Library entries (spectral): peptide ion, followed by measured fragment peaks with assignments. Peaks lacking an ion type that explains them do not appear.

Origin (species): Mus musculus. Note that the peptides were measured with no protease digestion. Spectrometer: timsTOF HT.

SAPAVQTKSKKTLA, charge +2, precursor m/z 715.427
396.227 5 int(PAVQ)
398.239 4 a5
408.228 3 b5-H2O
426.236 4 b5
432.280 5 y4
552.349 3 y10++
554.294 4 b6
563.836 12 b11++
614.365 10 b12++
627.389 6 y12-H2O++
627.885 10 y12-NH3++
636.391 100 y12++
647.410 6 y6
661.892 9 b13-H2O++
670.902 35 b13++
706.421 12 precursor-H2O++
706.904 3 precursor-NH3++
775.509 9 y7
876.556 7 y8
998.562 3 b10
1004.616 20 y9
1103.677 3 y10
1126.670 5 b11
How sure: high

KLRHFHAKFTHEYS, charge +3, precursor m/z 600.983
445.761 21 b7++
491.734 12 y8++
509.815 42 b8++
535.344 22 b4
594.975 38 precursor-H2O+++
595.311 100 precursor-NH3+++
633.857 13 b10++
682.417 18 b5
693.887 22 b11-NH3++
702.387 20 b11++
How sure: high